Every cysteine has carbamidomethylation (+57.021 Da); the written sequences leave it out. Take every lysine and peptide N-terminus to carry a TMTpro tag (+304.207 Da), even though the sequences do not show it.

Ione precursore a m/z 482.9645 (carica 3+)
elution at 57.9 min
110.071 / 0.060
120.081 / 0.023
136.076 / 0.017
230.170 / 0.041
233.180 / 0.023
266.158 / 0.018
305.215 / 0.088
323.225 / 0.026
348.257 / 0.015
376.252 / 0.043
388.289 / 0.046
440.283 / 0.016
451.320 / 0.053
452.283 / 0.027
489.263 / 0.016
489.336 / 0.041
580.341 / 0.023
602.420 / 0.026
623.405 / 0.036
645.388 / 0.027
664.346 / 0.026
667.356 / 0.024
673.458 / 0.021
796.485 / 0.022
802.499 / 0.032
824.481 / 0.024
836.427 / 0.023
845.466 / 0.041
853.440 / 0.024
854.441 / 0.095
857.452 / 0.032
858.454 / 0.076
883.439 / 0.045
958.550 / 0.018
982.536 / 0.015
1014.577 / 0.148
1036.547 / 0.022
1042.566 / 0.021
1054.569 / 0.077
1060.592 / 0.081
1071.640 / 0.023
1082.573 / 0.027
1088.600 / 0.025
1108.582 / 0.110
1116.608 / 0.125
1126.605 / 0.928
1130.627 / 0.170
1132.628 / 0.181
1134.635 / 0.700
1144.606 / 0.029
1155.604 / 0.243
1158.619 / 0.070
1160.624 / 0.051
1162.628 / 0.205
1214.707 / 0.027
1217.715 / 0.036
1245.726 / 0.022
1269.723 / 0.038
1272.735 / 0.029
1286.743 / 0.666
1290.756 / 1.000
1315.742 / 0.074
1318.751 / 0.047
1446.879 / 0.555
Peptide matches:
1. ALIAEATK with a sodium ion in place of a proton (+21.982 Da) (unlocalised) (tentative)
Precursor neutral mass: 1445.872 Da
Annotation: 305.215 whole tag, 348.257 a1, 376.252 b1, 451.320 y1, 489.336 b2, 602.420 b3, 623.405 y3, 673.458 b4, 796.485 a5, 824.481 b5, 845.466 y5, 958.550 y6, 1071.640 y7, 1446.879 prec

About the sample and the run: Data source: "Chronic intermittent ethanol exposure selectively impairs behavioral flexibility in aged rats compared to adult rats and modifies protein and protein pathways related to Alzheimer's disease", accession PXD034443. This one is from Rattus norvegicus. Sample details: material: hippocampus; time: aged (70 weeks old at start); tmt mix: ethanol gavage and water gavage rats; fraction: 9. Digested with trypsin. Mass spectrometer used: Q Exactive HF.